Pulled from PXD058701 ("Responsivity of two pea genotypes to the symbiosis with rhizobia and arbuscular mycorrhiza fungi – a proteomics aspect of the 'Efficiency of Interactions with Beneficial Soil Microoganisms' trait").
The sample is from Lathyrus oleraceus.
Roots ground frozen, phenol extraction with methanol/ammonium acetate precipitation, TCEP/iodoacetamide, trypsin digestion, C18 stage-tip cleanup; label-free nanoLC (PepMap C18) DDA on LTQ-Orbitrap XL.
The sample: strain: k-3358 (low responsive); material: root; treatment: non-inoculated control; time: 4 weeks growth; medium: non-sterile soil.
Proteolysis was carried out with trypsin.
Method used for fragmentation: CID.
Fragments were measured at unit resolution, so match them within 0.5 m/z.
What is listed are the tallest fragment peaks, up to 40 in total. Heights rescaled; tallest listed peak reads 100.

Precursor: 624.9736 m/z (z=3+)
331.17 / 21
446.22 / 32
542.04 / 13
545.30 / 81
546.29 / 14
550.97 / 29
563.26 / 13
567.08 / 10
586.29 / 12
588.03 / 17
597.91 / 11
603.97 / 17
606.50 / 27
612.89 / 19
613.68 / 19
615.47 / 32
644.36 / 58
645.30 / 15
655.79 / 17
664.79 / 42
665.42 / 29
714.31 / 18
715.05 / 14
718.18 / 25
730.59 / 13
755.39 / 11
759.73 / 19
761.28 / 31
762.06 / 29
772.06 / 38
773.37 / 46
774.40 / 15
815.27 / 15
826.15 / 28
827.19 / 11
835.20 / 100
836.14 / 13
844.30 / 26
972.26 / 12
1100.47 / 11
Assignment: GM(ox)FSFLKDSAEVVDSPK, probability 99%
Chemical formula: C83H129N19O28S
Calculated monoisotopic mass: 1871.8975 Da
Share of listed intensity explained: 70%
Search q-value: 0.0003
Measured neutral mass: 1871.899 Da
Residues whose order the peaks leave open: G1-M2, K7-S9, P16-K17
Annotation:
331.17 / 21 = y3
446.22 / 32 = y4
542.04 / 13 = none
545.30 / 81 = y5
546.29 / 14 = y5 isotope
550.97 / 29 = b10++
563.26 / 13 = none
567.08 / 10 = none
586.29 / 12 = b5
588.03 / 17 = y11++
597.91 / 11 = none
603.97 / 17 = none
606.50 / 27 = none
612.89 / 19 = none
613.68 / 19 = none
615.47 / 32 = b11++
644.36 / 58 = y6
645.30 / 15 = y6 isotope
655.79 / 17 = b12-H2O++
664.79 / 42 = b12++
665.42 / 29 = none
714.31 / 18 = b13++
715.05 / 14 = none
718.18 / 25 = y13++
730.59 / 13 = none
755.39 / 11 = y7-H2O
759.73 / 19 = none
761.28 / 31 = y14++
762.06 / 29 = none
772.06 / 38 = b14++
773.37 / 46 = y7
774.40 / 15 = y7 isotope
815.27 / 15 = b15++
826.15 / 28 = none
827.19 / 11 = none
835.20 / 100 = y15++
836.14 / 13 = none
844.30 / 26 = y8
972.26 / 12 = none
1100.47 / 11 = b10